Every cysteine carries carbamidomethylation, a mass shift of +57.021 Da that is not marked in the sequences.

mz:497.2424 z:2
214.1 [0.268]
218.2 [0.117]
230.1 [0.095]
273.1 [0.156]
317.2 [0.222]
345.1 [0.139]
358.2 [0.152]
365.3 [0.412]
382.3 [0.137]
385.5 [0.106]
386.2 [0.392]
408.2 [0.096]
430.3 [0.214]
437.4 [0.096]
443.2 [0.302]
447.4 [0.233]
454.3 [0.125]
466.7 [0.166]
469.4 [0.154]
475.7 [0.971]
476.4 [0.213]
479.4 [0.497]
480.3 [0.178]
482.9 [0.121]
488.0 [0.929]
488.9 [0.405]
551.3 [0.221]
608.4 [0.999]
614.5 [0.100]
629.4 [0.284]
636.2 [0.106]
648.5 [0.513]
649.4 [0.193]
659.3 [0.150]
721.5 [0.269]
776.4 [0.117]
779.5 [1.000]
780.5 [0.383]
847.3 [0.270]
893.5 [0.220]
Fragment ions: 218.2 = y2; 273.1 = b3; 358.2 = a4; 365.3 = y3; 386.2 = b4; 443.2 = b5; 447.4 = y8^2; 488.0 = precursor-H2O^2; 551.3 = y4; 608.4 = y5; 629.4 = b6; 721.5 = y6; 776.4 = b7; 847.3 = b8; 893.5 = y8
Possible sequences:
#1 [Carbamyl]-GGDLGWFAK [probable]
Molecular formula: C46H64N12O13
Monoisotopic mass: 992.4716 Da
Precursor error: -1.3 ppm
Share of listed intensity explained: 43%
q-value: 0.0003
Source protein: Foldase protein PrsA (prsA, P24327)
Order not fixed by the main ion series: G2-D3

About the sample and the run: organism=Bacillus subtilis subsp. subtilis str. 168. Conditions of this sample: strain: 168 trp+; material: cells; extract: Lys-C digest; method: LTQ Orbitrap Elite, CID. Tandem mass spectra were obtained by CID. Fragments were measured at unit resolution, so match them within 0.5 m/z.